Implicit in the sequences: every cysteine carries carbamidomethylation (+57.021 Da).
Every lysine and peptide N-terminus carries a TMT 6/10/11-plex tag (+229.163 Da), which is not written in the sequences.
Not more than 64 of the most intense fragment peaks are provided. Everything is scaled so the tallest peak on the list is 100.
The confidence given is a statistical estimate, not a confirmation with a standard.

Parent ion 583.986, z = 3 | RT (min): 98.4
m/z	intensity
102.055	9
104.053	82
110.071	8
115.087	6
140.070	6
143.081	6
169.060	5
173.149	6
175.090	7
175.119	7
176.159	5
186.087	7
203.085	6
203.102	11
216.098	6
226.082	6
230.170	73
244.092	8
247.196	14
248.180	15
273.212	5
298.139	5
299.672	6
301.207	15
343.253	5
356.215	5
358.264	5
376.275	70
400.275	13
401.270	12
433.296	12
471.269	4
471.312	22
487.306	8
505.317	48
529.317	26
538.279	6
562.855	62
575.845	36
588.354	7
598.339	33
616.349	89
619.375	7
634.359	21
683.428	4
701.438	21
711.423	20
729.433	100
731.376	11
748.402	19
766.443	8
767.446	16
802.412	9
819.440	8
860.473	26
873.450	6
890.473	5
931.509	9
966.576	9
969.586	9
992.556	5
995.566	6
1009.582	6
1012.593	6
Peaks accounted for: 729.433 b5 | 616.349 b4 | 104.053 imm M | 230.170 whole tag | 376.275 y1 | 505.317 y2 | 598.339 b4-H2O | 529.317 b3 | 860.473 b6 | 634.359 y3 | 701.438 a5 | 711.423 b5-H2O | 748.402 y4 | 301.207 b1 | 400.275 b2 | 731.376 y4-NH3 | 931.509 b7 | 802.412 y5-NH3 | 102.055 imm E | 819.440 y5 | 244.092 internal NE | 487.306 y2-H2O | 175.090 internal MA-CO | 588.354 a4 | 186.087 internal AN | 115.087 internal AA-CO | 143.081 internal AA | 216.098 internal NE-CO | 203.085 internal MA | 873.450 y6-NH3 | 226.082 internal NE-H2O | 890.473 y6 | 358.264 y1-H2O | 273.212 a1
Call: AVESLMAANEEK 0.99
Formula: C69[13C]8H130N16[15N]2O25S | Bond coverage: 11 of 11 | Organism: Mus musculus | Measured neutral mass: 1748.936 Da | Residues whose order the peaks leave open: none

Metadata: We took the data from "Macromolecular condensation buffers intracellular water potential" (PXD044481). Sample source (organism): Mus musculus. Sample conditions: material: primary lung fibroblasts; tmt channels: control, hypoosmotic, hyperosmotic, low temperature, high temperature (duplicates) mixed in one run. Proteins were proteolysed with trypsin. Peptides were fragmented with HCD and the spectra were recorded on Q Exactive.